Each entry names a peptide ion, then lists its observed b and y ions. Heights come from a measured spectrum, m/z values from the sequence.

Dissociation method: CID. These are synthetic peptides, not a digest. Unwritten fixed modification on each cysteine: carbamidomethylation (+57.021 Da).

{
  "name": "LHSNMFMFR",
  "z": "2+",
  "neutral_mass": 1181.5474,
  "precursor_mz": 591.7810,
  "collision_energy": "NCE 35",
  "mz_array": [251.150,322.187,338.182,453.228,535.239,583.266,600.296,730.334,731.337,845.380,861.375,932.412,1008.443],
  "intensity_array": [230,20,30,20,310,999,50,20,30,120,20,659,10],
  "ion": ["b2+","y2+","b3+","y3+","y8++","b5+","y4+","b6+","y5+","y6+","b7+","y7+","b8+"]
}

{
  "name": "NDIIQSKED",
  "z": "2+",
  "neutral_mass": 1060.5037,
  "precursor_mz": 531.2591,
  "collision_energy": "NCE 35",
  "mz_array": [230.077,239.611,263.087,303.640,343.161,360.182,391.182,400.219,416.724,456.245,464.740,474.238,478.214,584.304,606.273,671.336,719.357,799.431,832.441,928.473,947.468],
  "intensity_array": [150,60,210,30,859,50,190,120,180,849,609,210,719,190,559,270,999,270,310,310,40],
  "ion": ["b2+","y4++","y2+","y5++","b3+","y6++","y3+","b7++","y7++","b4+","b8++","y8++","y4+","b5+","y5+","b6+","y6+","b7+","y7+","b8+","y8+"]
}

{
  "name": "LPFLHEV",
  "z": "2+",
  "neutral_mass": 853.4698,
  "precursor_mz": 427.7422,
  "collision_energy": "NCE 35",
  "mz_array": [211.144,247.129,322.674,358.213,369.203,371.200,384.188,497.272,608.355,644.340,737.398,741.393],
  "intensity_array": [100,20,110,20,140,999,70,40,50,280,50,190],
  "ion": ["b2+","y2+","y5++","b3+","b6++","y6++","y3+","y4+","b5+","y5+","b6+","y6+"]
}

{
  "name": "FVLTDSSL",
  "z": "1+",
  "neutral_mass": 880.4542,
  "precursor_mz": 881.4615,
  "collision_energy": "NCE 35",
  "mz_array": [247.144,306.166,360.228,421.193,461.276,522.241,576.303,635.325,663.335,734.393,750.367],
  "intensity_array": [20,31,143,71,214,571,601,999,652,20,846],
  "ion": ["b2+","y3+","b3+","y4+","b4+","y5+","b5+","y6+","b6+","y7+","b7+"]
}

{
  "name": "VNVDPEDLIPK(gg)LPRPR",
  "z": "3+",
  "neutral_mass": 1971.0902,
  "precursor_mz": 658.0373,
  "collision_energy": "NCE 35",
  "mz_array": [214.119,313.187,428.214,489.304,545.846,602.388,724.393,772.920,830.462,879.997,880.548,882.420,937.018],
  "intensity_array": [100,30,90,60,40,70,20,999,280,360,519,10,90],
  "ion": ["b2+","b3+","b4+","y7++","y8++","y9++","b12++","b13++","y13++","y14++","y6+","b8+","y15++"]
}

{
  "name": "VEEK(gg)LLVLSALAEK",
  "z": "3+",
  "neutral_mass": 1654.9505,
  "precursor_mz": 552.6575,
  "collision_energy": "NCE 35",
  "mz_array": [229.118,276.155,300.653,309.676,347.193,357.195,358.161,366.219,413.737,415.753,460.277,463.271,472.295,519.813,528.837,531.314,563.329,598.848,600.299,618.346,649.906,655.390,690.909,713.383,714.427,731.430,755.430,778.948,826.467,830.498,925.535,943.582,1038.619],
  "intensity_array": [70,30,10,10,150,60,40,220,320,140,210,709,40,549,10,380,100,70,70,999,20,100,90,180,160,619,100,40,270,230,230,10,10],
  "ion": ["b2+","y2+","b4++","y6++","y3+","b5++","b3+","y7++","b6++","y8++","y4+","b7++","y9++","b8++","y10++","y5+","b9++","b10++","b4+","y6+","y11++","b11++","b12++","b5+","y12++","y7+","b13++","y13++","b6+","y8+","b7+","y9+","b8+"]
}